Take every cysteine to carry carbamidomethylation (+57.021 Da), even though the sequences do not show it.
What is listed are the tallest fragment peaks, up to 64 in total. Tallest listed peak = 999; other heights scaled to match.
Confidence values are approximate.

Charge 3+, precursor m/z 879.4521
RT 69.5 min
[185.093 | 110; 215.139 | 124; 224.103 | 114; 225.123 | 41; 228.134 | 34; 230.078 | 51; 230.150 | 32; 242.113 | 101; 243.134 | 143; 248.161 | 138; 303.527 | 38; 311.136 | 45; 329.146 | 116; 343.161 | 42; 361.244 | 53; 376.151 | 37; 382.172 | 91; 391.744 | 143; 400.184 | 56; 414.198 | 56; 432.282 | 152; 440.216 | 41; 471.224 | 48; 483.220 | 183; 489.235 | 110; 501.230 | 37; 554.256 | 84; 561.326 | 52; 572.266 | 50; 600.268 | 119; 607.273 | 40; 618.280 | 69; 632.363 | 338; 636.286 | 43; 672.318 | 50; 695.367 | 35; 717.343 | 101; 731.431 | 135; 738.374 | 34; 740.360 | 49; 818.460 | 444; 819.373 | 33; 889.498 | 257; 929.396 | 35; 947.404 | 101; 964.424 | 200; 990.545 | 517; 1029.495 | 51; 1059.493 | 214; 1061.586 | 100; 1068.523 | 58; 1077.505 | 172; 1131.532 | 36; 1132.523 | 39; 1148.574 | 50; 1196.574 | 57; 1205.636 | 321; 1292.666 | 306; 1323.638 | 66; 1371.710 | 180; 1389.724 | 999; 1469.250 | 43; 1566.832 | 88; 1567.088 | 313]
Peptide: ELYTEVDNLAVPSGSATASVAEALTK
Probability: 0.99
PTMs: none; Elemental formula: C114H186N28O43; Theoretical neutral mass: 2635.3229 Da; Backbone bonds with an ion: 17 of 25; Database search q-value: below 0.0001; Taxon: Schistosoma mansoni; Neutral mass: 2635.334 Da; Order not fixed by the main ion series: E1-L2, Y3-E5, V6-N8, A10-V11, G14-S15, T25-K26
Identified fragments:
y2: 248.161
y3: 361.244
y4: 432.282
y5: 561.326
y6: 632.363
y7: 731.431
y8: 818.460
y9: 889.498
y10: 990.545
y11: 1061.586
y13: 1205.636
y14: 1292.666
y15: 1389.724
y15²⁺: 695.367
b2: 243.134
b5: 636.286
b8: 964.424
b9: 1077.505
y2-H2O: 230.150
y15-H2O: 1371.710
b2-H2O: 225.123
b4-H2O: 489.235
b5-H2O: 618.280
b6-H2O: 717.343
b8-NH3: 947.404
b9-H2O: 1059.493
b10-NH3: 1131.532
a2: 215.139
internal PS: 185.093
internal PSG-H2O: 224.103
internal NL: 228.134
internal DN: 230.078
internal PSG: 242.113
internal VDN: 329.146
internal DNL: 343.161
internal PSGSA: 400.184
internal DNLA: 414.198
internal PSGSAT: 501.230

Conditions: The sample comes from Schistosoma mansoni. The sample: material: esophageal fragment; time: adult, 45 days after mouse infection. Proteins were digested with trypsin.